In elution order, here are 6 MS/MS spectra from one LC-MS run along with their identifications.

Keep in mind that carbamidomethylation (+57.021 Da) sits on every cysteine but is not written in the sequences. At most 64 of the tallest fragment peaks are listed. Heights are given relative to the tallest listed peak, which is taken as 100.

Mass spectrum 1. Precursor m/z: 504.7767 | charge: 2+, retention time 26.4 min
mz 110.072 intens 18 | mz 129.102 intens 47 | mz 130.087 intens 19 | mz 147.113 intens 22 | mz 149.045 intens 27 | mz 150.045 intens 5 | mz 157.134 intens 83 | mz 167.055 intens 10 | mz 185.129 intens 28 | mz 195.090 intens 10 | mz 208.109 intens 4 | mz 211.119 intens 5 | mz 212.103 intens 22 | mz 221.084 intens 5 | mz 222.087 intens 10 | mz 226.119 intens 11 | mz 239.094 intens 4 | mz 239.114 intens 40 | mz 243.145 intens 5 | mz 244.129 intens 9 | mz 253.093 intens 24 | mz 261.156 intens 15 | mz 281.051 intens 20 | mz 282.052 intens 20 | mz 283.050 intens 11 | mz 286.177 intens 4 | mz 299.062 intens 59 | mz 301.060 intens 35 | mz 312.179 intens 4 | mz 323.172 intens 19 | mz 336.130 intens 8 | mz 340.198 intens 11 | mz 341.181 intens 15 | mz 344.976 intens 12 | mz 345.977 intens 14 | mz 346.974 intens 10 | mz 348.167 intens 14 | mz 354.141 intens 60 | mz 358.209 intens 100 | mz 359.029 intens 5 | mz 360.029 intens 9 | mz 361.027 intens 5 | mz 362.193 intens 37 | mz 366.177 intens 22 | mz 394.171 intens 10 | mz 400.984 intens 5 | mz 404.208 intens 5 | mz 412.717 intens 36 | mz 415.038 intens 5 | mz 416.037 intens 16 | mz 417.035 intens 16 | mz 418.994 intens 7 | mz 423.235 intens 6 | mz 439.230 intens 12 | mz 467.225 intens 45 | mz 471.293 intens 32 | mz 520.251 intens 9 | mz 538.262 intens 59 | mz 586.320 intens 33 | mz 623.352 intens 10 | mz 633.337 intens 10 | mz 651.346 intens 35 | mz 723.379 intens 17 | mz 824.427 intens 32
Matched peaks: y1 (147.113), y2 (261.156), y3 (358.209), y4 (471.293), y5 (586.320), y6 (723.379), y6(2+) (362.193), y7 (824.427), y7(2+) (412.717), b2 (185.129), b3 (286.177), b4 (423.235), b5 (538.262), b6 (651.346), y1-H2O (129.102), y1-NH3 (130.087), y2-H2O (243.145), y2-NH3 (244.129), y3-H2O (340.198), y3-NH3 (341.181), y7-NH3(2+) (404.208), b5-H2O (520.251), b6-H2O (633.337), a2 (157.134), a6 (623.352), TH-CO internal (211.119), PN internal (212.103), TH internal (239.114), HD internal (253.093), THD-H2O internal (336.130), THD internal (354.141), HDI internal (366.177), ITHD internal (467.225), imm H (110.072)
Proposed peptide: AITHDIPNK
Estimated confidence: 99%
Theoretical neutral mass: 1007.5400 Da
Matched intensity: 70%

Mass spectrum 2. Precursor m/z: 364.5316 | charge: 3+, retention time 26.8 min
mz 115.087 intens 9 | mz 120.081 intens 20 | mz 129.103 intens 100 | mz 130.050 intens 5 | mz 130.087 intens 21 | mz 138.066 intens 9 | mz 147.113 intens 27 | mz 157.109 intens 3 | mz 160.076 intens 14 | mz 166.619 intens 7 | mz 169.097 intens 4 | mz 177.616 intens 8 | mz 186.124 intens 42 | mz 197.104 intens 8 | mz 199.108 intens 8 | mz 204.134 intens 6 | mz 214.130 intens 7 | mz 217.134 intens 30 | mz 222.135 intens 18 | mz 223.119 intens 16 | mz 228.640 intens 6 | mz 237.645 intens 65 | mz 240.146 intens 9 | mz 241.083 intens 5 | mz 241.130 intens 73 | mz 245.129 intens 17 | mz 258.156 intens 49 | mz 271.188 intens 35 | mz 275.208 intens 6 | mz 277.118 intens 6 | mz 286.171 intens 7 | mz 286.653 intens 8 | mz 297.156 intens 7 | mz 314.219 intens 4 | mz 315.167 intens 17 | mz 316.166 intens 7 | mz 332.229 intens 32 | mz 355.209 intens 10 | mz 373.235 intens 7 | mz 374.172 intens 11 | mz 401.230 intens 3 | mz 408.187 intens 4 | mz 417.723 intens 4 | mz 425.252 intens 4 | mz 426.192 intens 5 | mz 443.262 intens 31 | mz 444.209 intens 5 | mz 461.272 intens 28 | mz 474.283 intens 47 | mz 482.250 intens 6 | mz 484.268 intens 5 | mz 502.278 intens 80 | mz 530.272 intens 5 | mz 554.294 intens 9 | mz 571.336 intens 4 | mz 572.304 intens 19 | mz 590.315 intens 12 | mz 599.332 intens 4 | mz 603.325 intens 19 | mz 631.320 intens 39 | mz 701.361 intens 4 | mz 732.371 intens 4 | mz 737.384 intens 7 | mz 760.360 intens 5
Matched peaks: y1 (147.113), y2 (275.208), y3 (332.229), y3(2+) (166.619), y4 (461.272), y5 (590.315), y6 (737.384), y7(2+) (417.723), b2 (258.156), b3 (355.209), b4 (502.278), b5 (631.320), b5(2+) (316.166), b6 (760.360), y1-H2O (129.103), y1-NH3 (130.087), y3-H2O (314.219), y4-H2O (443.262), y4-H2O(2+) (222.135), y5-H2O (572.304), y5-H2O(2+) (286.653), b2-H2O (240.146), b2-NH3 (241.130), b4-H2O (484.268), a4 (474.283), a5 (603.325), a6 (732.371), GK internal (186.124), PF-CO internal (217.134), PF internal (245.129), FE internal (277.118), EGK-H2O internal (297.156), EGK internal (315.167), PFE internal (374.172), RPF internal (401.230), EEGK internal (444.209), RPFE internal (530.272), imm F (120.081)
Proposed peptide: TRPFEEGKK
Estimated confidence: 99%
Theoretical neutral mass: 1090.5771 Da
Matched intensity: 76%

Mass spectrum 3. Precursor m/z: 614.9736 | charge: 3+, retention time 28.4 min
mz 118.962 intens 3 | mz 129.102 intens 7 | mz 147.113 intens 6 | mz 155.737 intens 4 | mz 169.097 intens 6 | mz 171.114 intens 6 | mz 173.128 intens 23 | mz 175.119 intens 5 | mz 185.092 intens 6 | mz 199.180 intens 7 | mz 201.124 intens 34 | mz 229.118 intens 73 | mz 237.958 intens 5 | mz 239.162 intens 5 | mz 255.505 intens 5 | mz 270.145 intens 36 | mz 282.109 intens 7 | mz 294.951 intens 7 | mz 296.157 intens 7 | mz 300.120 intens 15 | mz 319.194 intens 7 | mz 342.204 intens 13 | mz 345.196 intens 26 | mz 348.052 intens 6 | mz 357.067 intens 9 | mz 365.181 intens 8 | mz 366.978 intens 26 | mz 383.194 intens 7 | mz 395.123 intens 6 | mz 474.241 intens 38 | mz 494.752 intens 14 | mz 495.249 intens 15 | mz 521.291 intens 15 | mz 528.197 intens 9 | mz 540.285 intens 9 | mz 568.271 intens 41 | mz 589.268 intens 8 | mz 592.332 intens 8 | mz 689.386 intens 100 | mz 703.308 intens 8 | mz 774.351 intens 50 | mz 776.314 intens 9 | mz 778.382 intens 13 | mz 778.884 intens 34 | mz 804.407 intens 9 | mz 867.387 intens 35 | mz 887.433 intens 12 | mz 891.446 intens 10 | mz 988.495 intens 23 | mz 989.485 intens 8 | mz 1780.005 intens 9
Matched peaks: y1 (147.113), y3 (319.194), y5 (521.291), y6 (592.332), y7 (689.386), y7(2+) (345.196), y8 (804.407), y9 (891.446), y10 (988.495), y10(2+) (494.752), y16(2+) (778.382), y1-H2O (129.102), y2-NH3 (201.124), b3-H2O (270.145), PSD-H2O internal (282.109), PSD internal (300.120), PPTS internal (383.194), PPTSNA internal (568.271), y10(2+) isotope (495.249)
Proposed peptide: SSLPPTSNAPSDPATTTAK
Estimated confidence: 99%
Theoretical neutral mass: 1841.9007 Da
Matched intensity: 46%

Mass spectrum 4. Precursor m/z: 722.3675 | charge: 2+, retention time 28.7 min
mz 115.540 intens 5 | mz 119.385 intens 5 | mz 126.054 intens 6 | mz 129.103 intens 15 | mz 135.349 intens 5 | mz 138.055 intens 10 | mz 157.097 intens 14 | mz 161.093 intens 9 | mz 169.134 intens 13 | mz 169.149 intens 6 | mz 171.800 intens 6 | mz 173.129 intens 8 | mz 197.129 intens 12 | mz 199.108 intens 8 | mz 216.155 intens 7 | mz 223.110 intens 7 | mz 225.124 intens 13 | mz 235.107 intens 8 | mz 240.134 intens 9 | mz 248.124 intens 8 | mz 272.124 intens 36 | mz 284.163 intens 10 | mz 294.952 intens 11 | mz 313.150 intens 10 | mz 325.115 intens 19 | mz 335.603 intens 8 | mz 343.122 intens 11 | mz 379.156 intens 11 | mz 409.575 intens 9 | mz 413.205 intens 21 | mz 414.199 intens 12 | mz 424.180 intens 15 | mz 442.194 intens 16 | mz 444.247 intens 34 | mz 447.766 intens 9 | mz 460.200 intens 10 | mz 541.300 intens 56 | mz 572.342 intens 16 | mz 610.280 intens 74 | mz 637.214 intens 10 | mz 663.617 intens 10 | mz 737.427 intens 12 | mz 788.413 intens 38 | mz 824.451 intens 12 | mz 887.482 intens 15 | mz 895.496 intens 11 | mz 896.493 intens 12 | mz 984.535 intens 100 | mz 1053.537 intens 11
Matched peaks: y2 (161.093), y3 (248.124), y5 (444.247), y6 (572.342), y8 (788.413), y9 (887.482), y10 (984.535), b2 (157.097), b3 (272.124), b5 (460.200), b5-H2O (442.194), a2 (129.103), PVS internal (284.163), PVSE internal (413.205), PVSEK internal (541.300)
Proposed peptide: VGDSTPVSEKPVSAA
Estimated confidence: 99%
Theoretical neutral mass: 1442.7253 Da
Matched intensity: 50%

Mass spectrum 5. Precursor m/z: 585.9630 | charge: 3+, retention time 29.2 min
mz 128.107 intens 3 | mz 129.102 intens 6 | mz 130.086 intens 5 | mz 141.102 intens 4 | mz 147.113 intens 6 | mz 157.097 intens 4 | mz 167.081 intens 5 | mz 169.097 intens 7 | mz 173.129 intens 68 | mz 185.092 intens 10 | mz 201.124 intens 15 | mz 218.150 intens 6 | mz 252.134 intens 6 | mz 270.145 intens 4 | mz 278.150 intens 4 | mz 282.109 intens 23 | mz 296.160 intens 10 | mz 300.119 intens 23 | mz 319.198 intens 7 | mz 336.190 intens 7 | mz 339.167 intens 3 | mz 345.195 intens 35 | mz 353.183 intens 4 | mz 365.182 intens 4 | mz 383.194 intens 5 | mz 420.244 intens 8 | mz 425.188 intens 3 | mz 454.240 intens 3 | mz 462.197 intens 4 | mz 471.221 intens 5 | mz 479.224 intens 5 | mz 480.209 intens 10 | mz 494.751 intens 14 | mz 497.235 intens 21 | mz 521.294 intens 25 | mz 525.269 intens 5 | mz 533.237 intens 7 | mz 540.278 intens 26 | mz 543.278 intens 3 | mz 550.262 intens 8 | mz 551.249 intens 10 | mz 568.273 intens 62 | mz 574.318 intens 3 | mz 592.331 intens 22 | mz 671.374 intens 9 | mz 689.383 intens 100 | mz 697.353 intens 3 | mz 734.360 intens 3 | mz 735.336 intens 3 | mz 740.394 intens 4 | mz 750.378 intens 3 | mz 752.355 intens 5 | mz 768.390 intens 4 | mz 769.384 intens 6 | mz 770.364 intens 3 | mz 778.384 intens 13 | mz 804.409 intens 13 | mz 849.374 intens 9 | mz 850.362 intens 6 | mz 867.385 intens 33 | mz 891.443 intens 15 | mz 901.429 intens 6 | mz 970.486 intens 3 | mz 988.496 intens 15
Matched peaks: y1 (147.113), y2 (218.150), y3 (319.198), y4 (420.244), y5 (521.294), y6 (592.331), y7 (689.383), y7(2+) (345.195), y8 (804.409), y9 (891.443), y10 (988.496), y10(2+) (494.751), y16(2+) (778.384), b2 (201.124), b7 (697.353), b8 (768.390), y1-H2O (129.102), y1-NH3 (130.086), y6-H2O (574.318), y7-H2O (671.374), y7-H2O(2+) (336.190), y10-H2O (970.486), y16-H2O(2+) (769.384), b8-H2O (750.378), a2 (173.129), a8 (740.394), AP-CO internal (141.102), PS-CO internal (157.097), PS-H2O internal (167.081), AP internal (169.097), PS internal (185.092), PAT-H2O internal (252.134), PAT internal (270.145), PPT-H2O internal (278.150), PSD-H2O internal (282.109), PPT internal (296.160), PSD internal (300.119), PPTS internal (383.194), PTSNA internal (471.221), PPTSN internal (497.235), PATTTA internal (543.278), PPTSNA internal (568.273)
Proposed peptide: SLPPTSNAPSDPATTTAK
Estimated confidence: 99%
Theoretical neutral mass: 1754.8687 Da
Matched intensity: 79%

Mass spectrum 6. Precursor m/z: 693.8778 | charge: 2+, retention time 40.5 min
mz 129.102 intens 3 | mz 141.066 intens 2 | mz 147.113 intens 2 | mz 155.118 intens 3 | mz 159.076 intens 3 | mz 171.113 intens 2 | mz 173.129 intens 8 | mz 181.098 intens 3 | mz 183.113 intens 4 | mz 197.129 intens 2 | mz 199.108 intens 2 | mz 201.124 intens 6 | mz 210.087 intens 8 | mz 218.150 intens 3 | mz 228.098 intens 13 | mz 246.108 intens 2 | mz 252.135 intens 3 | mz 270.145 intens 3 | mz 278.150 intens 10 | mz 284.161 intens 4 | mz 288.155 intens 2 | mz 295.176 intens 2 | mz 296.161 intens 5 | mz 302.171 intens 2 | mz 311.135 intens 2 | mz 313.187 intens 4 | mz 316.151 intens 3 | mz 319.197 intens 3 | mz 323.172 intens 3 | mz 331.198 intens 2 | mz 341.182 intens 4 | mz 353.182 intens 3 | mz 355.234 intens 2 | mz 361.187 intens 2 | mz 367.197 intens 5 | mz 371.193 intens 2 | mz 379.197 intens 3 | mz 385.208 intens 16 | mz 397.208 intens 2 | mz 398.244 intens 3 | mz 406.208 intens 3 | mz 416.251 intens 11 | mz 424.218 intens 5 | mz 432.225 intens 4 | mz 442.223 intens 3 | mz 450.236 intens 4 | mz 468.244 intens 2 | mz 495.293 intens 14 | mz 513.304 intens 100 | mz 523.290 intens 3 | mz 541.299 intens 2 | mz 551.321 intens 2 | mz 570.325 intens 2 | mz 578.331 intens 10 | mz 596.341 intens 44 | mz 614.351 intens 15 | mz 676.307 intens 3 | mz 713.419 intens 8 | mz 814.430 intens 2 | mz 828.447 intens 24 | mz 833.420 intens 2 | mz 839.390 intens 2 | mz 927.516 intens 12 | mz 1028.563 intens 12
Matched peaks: y1 (147.113), y2 (218.150), y3 (319.197), y4 (416.251), y5 (513.304), y6 (614.351), y7 (713.419), y8 (828.447), y9 (927.516), y10 (1028.563), b2 (159.076), b3 (246.108), y1-H2O (129.102), y2-NH3 (201.124), y3-NH3 (302.171), y4-H2O (398.244), y5-H2O (495.293), y6-H2O (596.341), b2-H2O (141.066), b3-H2O (228.098), b4-H2O (341.182), b6-H2O (541.299), TP-CO internal (171.113), TP-H2O internal (181.098), TP internal (199.108), PTA-H2O internal (252.135), PTA internal (270.145), TPP-H2O internal (278.150), SSL internal (288.155), TPP internal (296.161), TVD internal (316.151), PPTA internal (367.197), TPPT internal (397.208)
Proposed peptide: ASSLTVDVTPPTAK
Estimated confidence: 99%
Theoretical neutral mass: 1385.7402 Da
Matched intensity: 74%

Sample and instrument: The sample under study is from Homo sapiens. Tandem mass spectra were obtained by HCD.